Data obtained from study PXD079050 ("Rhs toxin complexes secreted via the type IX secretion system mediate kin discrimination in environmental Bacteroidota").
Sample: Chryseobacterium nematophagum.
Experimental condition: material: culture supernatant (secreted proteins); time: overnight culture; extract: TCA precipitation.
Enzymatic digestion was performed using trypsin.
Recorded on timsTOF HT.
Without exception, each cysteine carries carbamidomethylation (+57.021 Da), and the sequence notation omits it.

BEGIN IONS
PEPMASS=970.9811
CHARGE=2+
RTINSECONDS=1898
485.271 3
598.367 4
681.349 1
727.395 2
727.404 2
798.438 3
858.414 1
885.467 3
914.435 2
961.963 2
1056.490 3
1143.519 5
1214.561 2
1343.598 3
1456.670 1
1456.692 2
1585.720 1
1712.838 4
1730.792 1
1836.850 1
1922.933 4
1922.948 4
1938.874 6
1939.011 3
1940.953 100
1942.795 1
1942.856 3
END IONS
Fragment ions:
485.271: b4
598.367: b5
681.349: y5
727.395: b6
798.438: b7
885.467: b8
914.435: y15²⁺
961.963: prec-H2O²⁺
1056.490: y8
1143.519: y9
1214.561: y10
1343.598: y11
1456.692: y12
1585.720: y13
1940.953: prec
Sequence: INKEIEASPYDEEYIK
Confidence: 99%
Elemental formula: C87H133N19O31 | Matched intensity: 81% | Bonds covered: 8 of 15